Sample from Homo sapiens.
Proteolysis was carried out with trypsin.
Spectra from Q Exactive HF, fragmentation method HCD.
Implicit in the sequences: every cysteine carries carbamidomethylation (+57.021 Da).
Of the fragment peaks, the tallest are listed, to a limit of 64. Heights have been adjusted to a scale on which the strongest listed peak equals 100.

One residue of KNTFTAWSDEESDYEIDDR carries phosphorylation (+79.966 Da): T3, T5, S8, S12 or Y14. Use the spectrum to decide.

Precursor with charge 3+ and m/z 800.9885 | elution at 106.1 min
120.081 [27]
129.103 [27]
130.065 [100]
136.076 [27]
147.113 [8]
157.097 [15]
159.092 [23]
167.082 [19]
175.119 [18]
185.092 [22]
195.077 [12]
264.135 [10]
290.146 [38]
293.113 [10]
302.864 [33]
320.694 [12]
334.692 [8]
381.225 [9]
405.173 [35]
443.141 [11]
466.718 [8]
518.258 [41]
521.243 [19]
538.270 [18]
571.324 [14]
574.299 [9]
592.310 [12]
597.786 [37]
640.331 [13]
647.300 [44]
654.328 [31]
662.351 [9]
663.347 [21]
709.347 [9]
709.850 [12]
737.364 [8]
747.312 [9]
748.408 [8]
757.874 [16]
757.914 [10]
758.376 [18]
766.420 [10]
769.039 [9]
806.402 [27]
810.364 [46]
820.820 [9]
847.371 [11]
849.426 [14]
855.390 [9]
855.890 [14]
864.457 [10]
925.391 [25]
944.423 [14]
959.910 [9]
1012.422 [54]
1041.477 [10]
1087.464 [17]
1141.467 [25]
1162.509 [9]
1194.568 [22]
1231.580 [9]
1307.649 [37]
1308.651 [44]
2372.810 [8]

There is a fit between b5 at 592.310, b6 at 663.347 and b7 at 849.426 and S8, and none between b5 at 592.310, b6 at 663.347 and b7 at 849.426 and T5. Agreement with y8 at 1012.422 and y9 at 1141.467 is found for S8 but not for S12. The ions b5 at 592.310, b6 at 663.347 and b7 at 849.426 fit S8 and not T3. The modification resides on S8; written in full, KNTFTAWS(+79.97)DEESDYEIDDR.

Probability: 99%
Matched peaks:
ion	m/z
y1	175.119
y2	290.146
y3	405.173
y4	518.258
y5	647.300
y6	810.364
y7	925.391
y8	1012.422
y9	1141.467
b5	592.310
b6	663.347
b7	849.426
y13-H3PO4^2	820.820
b5-H2O	574.299
b10-H3PO4	1162.509
b13-H3PO4^2	747.312
imm(F)	120.081
imm(Y)	136.076
imm(W)	159.092